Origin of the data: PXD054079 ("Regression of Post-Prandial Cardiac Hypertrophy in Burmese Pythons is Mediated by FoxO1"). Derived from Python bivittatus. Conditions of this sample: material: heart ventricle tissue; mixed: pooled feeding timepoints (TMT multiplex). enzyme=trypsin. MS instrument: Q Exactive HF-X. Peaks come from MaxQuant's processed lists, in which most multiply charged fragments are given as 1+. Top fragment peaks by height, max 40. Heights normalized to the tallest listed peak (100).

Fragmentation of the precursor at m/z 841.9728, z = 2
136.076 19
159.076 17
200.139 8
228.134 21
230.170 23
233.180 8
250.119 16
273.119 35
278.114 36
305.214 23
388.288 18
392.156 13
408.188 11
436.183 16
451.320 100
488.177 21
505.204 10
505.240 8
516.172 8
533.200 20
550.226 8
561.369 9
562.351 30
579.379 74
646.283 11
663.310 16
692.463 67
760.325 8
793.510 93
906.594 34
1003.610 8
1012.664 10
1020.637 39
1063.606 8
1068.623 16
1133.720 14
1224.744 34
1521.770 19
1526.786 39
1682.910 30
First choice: SANYNLNLTLQK[TMTpro]
ID confidence: very high
Other contenders: n/a
PTMs: a TMTpro tag on K12
Intensity explained: 75%
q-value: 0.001
Observed mass: 1681.931 Da
Residues whose order the peaks leave open: S1-A2
Fragment annotation: immonium Y at 136.076, b2 at 159.076, internal-NL-CO at 200.139, internal-NL at 228.134, internal-NY-CO at 250.119, b3 at 273.119, internal-NY at 278.114, whole tag at 305.214, internal-NYN at 392.156, a4 at 408.188, b4 at 436.183, y1 at 451.320, internal-NYNL at 505.240, b5-NH3 at 533.200, b5 at 550.226, y2-H2O at 561.369, y2-NH3 at 562.351, y2 at 579.379, b6-NH3 at 646.283, b6 at 663.310, y3 at 692.463, b7-NH3 at 760.325, y4 at 793.510, y5 at 906.594, y6-NH3 at 1003.610, y6 at 1020.637, y7 at 1133.720